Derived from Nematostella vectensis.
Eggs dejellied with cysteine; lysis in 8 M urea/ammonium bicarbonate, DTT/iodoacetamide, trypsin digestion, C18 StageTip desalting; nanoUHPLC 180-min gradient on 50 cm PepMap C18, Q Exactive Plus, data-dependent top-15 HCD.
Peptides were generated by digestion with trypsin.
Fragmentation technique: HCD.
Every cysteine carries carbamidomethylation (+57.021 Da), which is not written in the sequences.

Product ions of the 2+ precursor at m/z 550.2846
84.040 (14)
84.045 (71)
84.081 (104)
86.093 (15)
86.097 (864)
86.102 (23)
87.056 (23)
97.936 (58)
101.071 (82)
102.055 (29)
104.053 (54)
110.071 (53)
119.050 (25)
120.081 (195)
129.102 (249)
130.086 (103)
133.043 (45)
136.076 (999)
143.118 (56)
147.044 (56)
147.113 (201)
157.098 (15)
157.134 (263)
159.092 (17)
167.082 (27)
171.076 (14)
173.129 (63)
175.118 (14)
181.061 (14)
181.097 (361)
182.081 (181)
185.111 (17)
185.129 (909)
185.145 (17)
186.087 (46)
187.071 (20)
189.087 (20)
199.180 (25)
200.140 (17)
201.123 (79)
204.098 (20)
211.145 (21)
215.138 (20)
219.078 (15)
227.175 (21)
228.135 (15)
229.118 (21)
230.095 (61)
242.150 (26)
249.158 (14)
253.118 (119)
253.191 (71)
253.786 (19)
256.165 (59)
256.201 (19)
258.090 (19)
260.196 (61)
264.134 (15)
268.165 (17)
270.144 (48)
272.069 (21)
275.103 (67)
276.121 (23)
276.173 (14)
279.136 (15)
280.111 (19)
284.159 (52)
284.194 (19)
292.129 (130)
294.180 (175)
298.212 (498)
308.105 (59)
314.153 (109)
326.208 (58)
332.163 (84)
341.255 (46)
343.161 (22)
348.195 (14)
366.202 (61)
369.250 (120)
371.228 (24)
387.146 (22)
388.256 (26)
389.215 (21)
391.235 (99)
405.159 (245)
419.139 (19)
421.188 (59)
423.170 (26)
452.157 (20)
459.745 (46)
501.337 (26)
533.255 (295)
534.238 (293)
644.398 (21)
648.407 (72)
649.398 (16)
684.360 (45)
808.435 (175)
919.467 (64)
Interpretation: YQCFLQIK
Confidence: 99%
Modifications: only the fixed ones
Elemental formula: C51H78N12O13S
Monoisotopic mass: 1098.5532 Da
Mass error: +1.3 ppm
Explained intensity: 39%
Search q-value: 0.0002
Organism: Nematostella vectensis
Measured neutral mass: 1098.555 Da
Assignments:
147.113: y1+
260.196: y2+
388.256: y3+
501.337: y4+
648.407: y5+
808.435: y6+
292.129: b2+
452.157: b3+
129.102: y1-H2O+
130.086: y1-NH3+
371.228: y3-NH3+
919.467: y7-NH3+
275.103: b2-NH3+
264.134: a2+
389.215: internal FLQ
421.188: internal CFL
84.045: Q-NH3 immonium
84.081: K-NH3 immonium
86.097: L/I immonium
101.071: Q immonium
120.081: F immonium
133.043: C(cam) immonium
136.076: Y immonium